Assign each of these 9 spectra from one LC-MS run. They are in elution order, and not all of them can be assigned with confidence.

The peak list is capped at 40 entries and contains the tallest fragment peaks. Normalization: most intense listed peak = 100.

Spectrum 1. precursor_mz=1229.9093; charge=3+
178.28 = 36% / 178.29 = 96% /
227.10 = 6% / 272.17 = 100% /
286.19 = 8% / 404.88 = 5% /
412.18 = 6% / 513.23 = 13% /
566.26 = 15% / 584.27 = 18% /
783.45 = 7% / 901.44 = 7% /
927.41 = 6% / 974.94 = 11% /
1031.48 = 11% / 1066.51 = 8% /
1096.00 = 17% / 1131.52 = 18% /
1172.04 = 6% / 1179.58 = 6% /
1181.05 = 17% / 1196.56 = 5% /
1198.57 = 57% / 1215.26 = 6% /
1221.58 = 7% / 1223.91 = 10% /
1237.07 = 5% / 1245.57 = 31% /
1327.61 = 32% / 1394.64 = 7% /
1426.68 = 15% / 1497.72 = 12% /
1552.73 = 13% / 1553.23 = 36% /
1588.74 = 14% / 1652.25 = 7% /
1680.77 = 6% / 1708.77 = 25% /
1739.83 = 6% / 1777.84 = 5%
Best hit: TPEGQAPE[Methyl]EIIMDQHEEIEAVEPEASAEQVDPR
Match confidence: 15%
Other possibilities: TPEGQAPEE[Methyl]IIMDQHEEIEAVEPEASAEQVDPR - 15%; other - 70%
Fragment matches for the first candidate: 227.10 -> internal PE; 272.17 -> y2; 412.18 -> internal PEGQ; 513.23 -> b5; 566.26 -> b6-H2O; 584.27 -> b6; 901.44 -> y8; 974.94 -> b17(2+); 1031.48 -> b18(2+); 1066.51 -> b10; 1096.00 -> b19(2+); 1131.52 -> b20(2+); 1172.04 -> b21-H2O(2+); 1179.58 -> b11; 1181.05 -> b21(2+); 1198.57 -> y11; 1223.91 -> p-H2O(3+); 1245.57 -> b22(2+); 1327.61 -> y12; 1426.68 -> y13; 1497.72 -> y14; 1552.73 -> y27(2+); 1553.23 -> y27(2+)+i; 1680.77 -> y30(2+); 1708.77 -> b31(2+); 1739.83 -> y16

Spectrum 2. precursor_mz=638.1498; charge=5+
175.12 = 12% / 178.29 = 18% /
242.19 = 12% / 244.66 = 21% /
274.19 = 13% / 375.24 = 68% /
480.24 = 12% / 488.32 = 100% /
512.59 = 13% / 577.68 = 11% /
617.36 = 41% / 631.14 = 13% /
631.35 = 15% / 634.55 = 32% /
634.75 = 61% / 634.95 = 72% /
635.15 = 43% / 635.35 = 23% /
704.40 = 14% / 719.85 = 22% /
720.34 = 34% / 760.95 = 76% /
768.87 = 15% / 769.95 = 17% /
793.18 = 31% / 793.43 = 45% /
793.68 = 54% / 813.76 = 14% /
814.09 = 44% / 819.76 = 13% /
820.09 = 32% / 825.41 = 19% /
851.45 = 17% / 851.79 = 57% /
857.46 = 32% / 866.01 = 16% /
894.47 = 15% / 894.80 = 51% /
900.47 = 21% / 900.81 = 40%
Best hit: no confident match

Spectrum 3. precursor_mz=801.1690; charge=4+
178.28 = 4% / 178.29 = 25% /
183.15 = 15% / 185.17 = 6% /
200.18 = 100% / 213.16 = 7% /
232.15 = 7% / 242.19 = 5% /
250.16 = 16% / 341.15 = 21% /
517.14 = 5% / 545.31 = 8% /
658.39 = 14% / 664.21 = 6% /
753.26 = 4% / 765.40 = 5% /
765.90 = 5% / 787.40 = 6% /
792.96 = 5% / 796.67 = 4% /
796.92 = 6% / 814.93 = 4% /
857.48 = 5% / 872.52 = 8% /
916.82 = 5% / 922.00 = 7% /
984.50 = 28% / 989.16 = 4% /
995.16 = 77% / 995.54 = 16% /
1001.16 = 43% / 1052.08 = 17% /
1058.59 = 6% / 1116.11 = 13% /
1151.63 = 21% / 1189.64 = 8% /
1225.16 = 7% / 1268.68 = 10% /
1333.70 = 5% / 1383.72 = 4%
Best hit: IVILPHQDLC[Carbamidomethyl]PDGAVLEAN[Deamidated]SGETILDAALR
Match confidence: 85%
Other possibilities: other - 15%
PTMs: carbamidomethylation on C10 and deamidation on N19
Molecular formula: C139H229N37O47S
Precursor mass error: +2.5 ppm
Fragment matches: 185.17 -> a2; 213.16 -> b2; 545.31 -> y5; 658.39 -> y6; 765.40 -> b14(2+); 765.90 -> b14(2+)+i; 796.67 -> p-H2O(4+); 796.92 -> p-NH3(4+); 814.93 -> b15(2+); 872.52 -> y8; 1058.59 -> y10; 1189.64 -> b10; 1268.68 -> b11-H2O; 1383.72 -> b12-H2O

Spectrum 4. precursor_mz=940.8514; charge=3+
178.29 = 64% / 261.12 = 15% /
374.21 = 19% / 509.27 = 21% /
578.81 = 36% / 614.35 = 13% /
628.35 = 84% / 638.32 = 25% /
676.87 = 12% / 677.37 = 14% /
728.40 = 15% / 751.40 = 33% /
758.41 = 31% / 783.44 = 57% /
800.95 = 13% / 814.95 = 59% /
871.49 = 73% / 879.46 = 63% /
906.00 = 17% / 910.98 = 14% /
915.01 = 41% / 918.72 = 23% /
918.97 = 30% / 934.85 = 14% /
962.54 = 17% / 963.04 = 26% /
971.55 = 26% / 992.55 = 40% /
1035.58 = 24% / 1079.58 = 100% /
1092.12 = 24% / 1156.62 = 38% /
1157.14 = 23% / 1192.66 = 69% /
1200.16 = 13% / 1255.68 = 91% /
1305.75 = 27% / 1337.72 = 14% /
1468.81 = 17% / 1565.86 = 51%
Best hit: no reliable match

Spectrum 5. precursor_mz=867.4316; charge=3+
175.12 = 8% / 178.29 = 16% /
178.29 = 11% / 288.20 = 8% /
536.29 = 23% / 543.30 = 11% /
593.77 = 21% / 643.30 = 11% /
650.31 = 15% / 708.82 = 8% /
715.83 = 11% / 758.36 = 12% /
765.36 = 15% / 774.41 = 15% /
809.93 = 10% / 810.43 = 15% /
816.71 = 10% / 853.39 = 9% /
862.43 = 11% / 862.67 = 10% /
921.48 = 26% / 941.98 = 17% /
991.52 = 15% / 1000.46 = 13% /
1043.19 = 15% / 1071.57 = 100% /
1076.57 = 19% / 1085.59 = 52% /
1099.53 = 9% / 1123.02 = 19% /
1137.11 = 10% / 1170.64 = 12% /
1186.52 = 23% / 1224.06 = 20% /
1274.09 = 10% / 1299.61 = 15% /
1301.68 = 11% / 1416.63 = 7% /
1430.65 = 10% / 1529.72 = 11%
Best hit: unassigned

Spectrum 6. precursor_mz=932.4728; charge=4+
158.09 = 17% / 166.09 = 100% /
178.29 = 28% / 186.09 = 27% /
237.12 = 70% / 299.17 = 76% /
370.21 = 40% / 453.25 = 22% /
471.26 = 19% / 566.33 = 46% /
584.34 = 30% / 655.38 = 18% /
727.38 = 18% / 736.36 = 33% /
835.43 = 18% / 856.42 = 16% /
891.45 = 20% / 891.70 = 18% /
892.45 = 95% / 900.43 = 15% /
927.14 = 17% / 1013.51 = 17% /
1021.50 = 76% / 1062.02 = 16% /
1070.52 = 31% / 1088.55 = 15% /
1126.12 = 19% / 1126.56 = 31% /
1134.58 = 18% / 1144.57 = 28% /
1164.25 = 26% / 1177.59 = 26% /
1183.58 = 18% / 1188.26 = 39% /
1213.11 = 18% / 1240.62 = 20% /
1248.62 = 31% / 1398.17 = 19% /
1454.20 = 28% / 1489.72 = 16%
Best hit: NALATIAQAQEESLGDNKPADDLLNLEGVDRDLAF
Match confidence: 99%
PTMs: none
Molecular formula: C159H256N44O59
Precursor mass error: +6.3 ppm
Fragment matches: 158.09 -> a2; 166.09 -> y1; 186.09 -> b2; 237.12 -> y2; 299.17 -> b3; 370.21 -> b4; 453.25 -> b5-H2O; 471.26 -> b5; 566.33 -> b6-H2O; 584.34 -> b6; 655.38 -> b7; 736.36 -> y6; 835.43 -> y7; 892.45 -> y8; 1021.50 -> y9; 1126.56 -> b32(3+); 1134.58 -> y10; 1164.25 -> b33(3+); 1183.58 -> b23(2+); 1240.62 -> b12; 1248.62 -> y11

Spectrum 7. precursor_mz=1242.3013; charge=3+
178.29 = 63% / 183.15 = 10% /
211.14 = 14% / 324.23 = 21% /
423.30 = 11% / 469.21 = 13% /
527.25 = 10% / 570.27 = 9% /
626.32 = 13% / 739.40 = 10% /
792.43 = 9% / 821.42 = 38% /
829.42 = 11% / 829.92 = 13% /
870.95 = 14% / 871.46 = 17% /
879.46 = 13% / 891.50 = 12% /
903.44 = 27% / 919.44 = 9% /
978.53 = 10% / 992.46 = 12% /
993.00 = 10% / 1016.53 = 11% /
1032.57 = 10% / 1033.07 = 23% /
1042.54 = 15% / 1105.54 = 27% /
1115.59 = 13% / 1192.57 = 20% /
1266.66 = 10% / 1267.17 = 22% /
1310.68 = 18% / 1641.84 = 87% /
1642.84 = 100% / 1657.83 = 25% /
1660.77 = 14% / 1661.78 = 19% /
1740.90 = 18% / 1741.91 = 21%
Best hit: ALMM[Oxidation]STNNILSPAN[Deamidated]GEPIIVPSQDVVLGLYYMTR
Match confidence: 40%
Other possibilities: ALM[Oxidation]MSTNNILSPAN[Deamidated]GEPIIVPSQDVVLGLYYMTR - 30%; ALM[Oxidation]MSTNNILSPANGEPIIVPSQDVVLGLYYMTR at M+1 - 10%; other - 20%
Fragment matches for the first candidate: 183.15 -> internal PI-CO; 211.14 -> internal PI; 324.23 -> internal PII; 423.30 -> internal PIIV; 527.25 -> internal PSQDV; 570.27 -> y4; 626.32 -> internal PSQDVV; 821.42 -> y14(2+); 870.95 -> y15(2+); 871.46 -> y15(2+)+i; 903.44 -> y7; 992.46 -> b9; 1016.53 -> y8; 1032.57 -> y18(2+); 1033.07 -> y18(2+)+i; 1105.54 -> b10; 1115.59 -> y9; 1192.57 -> b11; 1267.17 -> y23(2+); 1310.68 -> y24(2+); 1641.84 -> y14; 1642.84 -> y14+i; 1740.90 -> y15; 1741.91 -> y15+i

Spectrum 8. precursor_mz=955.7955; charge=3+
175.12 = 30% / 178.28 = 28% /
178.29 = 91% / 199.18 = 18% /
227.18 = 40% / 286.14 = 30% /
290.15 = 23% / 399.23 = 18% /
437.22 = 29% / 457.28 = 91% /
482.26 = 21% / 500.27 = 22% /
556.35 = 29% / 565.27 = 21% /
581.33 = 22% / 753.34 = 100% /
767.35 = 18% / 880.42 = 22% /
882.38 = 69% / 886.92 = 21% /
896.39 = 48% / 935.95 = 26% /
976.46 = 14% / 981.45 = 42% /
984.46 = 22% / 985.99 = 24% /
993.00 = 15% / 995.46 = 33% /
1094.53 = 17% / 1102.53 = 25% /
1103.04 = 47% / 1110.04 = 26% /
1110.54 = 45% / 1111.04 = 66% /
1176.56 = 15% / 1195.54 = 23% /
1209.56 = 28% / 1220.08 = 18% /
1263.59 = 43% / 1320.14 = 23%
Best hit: EGVITVEDGTGLQDELDVVE[Methyl]GMQFDR
Match confidence: 30%
Other possibilities: other - 70%
Fragment matches: 175.12 -> y1; 286.14 -> b3; 290.15 -> y2; 399.23 -> b4; 437.22 -> y3; 482.26 -> b5-H2O; 500.27 -> b5; 565.27 -> y4; 581.33 -> b6-H2O; 753.34 -> y6; 896.39 -> y7; 995.46 -> y8; 1094.53 -> y9; 1209.56 -> y10

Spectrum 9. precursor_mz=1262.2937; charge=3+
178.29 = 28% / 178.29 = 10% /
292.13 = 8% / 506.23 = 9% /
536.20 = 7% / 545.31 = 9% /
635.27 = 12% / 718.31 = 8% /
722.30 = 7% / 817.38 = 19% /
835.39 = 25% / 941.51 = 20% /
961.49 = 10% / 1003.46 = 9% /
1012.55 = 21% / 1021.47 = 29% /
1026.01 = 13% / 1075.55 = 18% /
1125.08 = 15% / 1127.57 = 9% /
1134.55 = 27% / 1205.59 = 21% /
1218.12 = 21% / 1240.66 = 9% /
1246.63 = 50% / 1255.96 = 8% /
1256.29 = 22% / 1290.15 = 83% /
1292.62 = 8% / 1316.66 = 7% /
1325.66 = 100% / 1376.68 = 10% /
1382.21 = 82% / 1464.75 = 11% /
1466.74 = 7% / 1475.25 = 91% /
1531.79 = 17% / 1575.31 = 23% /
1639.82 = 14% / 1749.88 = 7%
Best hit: VDYQESLWLASGWVVETAGDISHLDAPALDELQR at M+1
Match confidence: 99%
PTMs: none
Molecular formula: C169H255N43O56
Fragment matches: 292.13 -> internal YQ; 506.23 -> b4; 536.20 -> internal DYQE; 545.31 -> y4; 635.27 -> b5; 722.30 -> b6; 817.38 -> b7-H2O; 835.39 -> b7; 941.51 -> y8; 961.49 -> y18(2+); 1003.46 -> b8-H2O; 1012.55 -> y9; 1021.47 -> b8; 1026.01 -> y19(2+); 1075.55 -> y20(2+); 1125.08 -> y21(2+); 1127.57 -> y10; 1134.55 -> b9; 1205.59 -> b10; 1218.12 -> y22(2+); 1240.66 -> y11; 1246.63 -> y23(2+); 1255.96 -> p-H2O(3+); 1256.29 -> p-NH3(3+); 1290.15 -> y24(2+); 1292.62 -> b11; 1316.66 -> y25-H2O(2+); 1325.66 -> y25(2+); 1382.21 -> y26(2+); 1464.75 -> y13; 1466.74 -> y27-NH3(2+); 1475.25 -> y27(2+); 1531.79 -> y28(2+); 1575.31 -> y29(2+); 1639.82 -> y30(2+); 1749.88 -> y16

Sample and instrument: The material is from Escherichia coli. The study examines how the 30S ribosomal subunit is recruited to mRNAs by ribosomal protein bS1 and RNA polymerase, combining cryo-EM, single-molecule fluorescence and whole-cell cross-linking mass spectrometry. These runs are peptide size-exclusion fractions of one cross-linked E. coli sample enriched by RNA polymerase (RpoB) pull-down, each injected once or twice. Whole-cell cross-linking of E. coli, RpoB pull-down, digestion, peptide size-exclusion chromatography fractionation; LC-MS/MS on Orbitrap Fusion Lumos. Sample conditions: fraction: peptide SEC fraction 6. Digestion of the proteins employed trypsin. Precursors were fragmented using HCD; instrument: Orbitrap Fusion Lumos.